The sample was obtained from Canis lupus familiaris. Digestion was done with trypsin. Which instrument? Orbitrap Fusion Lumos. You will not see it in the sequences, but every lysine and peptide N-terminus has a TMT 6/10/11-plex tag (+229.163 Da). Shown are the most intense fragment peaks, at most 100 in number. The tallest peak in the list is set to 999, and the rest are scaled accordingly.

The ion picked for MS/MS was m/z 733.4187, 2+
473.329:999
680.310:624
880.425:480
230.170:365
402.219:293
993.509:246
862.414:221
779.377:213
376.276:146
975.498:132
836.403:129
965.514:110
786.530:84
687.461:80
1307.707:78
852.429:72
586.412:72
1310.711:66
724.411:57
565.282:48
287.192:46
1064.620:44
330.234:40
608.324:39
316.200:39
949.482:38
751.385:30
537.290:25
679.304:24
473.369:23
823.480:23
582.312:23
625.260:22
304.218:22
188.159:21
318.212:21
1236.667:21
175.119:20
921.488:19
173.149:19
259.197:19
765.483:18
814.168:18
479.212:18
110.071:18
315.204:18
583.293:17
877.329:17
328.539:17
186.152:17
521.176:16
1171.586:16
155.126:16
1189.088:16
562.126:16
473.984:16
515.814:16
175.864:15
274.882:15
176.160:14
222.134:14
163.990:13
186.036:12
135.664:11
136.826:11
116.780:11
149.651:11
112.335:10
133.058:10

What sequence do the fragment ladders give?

From precursor m/z 733.4187 and charge 2+, the neutral mass comes to 1464.823 Da.

Starting from water plus a proton (19.018), the y series reads from the C-terminus:
y1 376.276: +357.258 = K(+229.16)
y2 473.329: +97.053 = P
y3 586.412: +113.083 = L/I
y4 687.461: +101.049 = T
y5 786.530: +99.069 = V
y7 1064.620: +278.090 = a mass that would fit D + Y, or F + M, or M + M(+15.99)
MH+ - last y ion: 401.21 = a mass that would fit D + G, after taking off the terminal +229.16

b fragments, read from the N-terminus, starting with one proton (1.007):
b1 287.192: +286.185 = G with the terminal +229.16
b2 402.219: +115.027 = D
b3 565.282: +163.063 = Y
b4 680.310: +115.028 = D
b5 779.377: +99.067 = V
b6 880.425: +101.048 = T
b7 993.509: +113.084 = L/I
Step from the final b ion to the whole peptide (MH+ - H2O): 454.31 = a mass that would fit K(+229.16) + P

For the matched peptide, GDYDVTIPK, the calculated mass is 1464.823 Da. Telling L from I takes more than these masses.

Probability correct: 99%
Ions assigned: 376.276 is y1; 473.329 is y2; 586.412 is y3; 687.461 is y4; 786.530 is y5; 1064.620 is y7; 287.192 is b1; 402.219 is b2; 565.282 is b3; 680.310 is b4; 779.377 is b5; 880.425 is b6; 993.509 is b7; 862.414 is b6-H2O; 975.498 is b7-H2O; 259.197 is a1; 537.290 is a3; 751.385 is a5; 852.429 is a6; 965.514 is a7; 724.411 is parent-H2O²⁺; 479.212 is int. YDVT; 230.170 is tag ion